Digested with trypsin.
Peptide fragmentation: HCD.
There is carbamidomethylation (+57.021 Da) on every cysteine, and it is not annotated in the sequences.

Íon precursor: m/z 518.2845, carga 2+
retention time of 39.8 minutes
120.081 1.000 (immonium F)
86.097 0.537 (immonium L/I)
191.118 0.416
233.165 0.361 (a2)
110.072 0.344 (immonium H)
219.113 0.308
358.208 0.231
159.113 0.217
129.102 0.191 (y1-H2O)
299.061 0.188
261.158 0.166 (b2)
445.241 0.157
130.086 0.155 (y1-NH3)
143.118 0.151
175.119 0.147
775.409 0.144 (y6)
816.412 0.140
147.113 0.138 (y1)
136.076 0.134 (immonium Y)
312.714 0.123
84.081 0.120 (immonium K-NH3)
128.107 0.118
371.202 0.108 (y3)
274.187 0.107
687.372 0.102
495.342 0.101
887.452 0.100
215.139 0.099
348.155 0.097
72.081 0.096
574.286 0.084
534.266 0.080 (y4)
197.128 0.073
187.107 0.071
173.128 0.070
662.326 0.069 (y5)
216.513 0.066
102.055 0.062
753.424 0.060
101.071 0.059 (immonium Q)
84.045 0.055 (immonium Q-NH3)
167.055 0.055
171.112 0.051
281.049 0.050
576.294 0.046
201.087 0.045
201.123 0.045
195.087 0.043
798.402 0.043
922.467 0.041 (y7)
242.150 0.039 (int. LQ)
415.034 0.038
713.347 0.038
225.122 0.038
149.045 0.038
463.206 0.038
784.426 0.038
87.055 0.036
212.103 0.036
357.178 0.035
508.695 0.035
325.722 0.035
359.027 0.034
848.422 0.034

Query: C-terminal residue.
Lysine, K.

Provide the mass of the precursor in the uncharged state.
Computed: 1034.554 Da. Method: (m/z − 1.00728) × 2.

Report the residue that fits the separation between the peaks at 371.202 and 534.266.
The match is tyrosine (Y): gap 163.064, residue mass 163.063.

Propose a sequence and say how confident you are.
LFLQYHSK
Probability: 99%

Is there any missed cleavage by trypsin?
No missed sites.

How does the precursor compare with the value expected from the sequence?
Since the calculated m/z is 518.2847, the error works out to -0.5 ppm.

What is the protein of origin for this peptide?
Haloacid dehalogenase-like hydrolase domain-containing 5 (Hdhd5, Q91WM2), residues 125 to 132.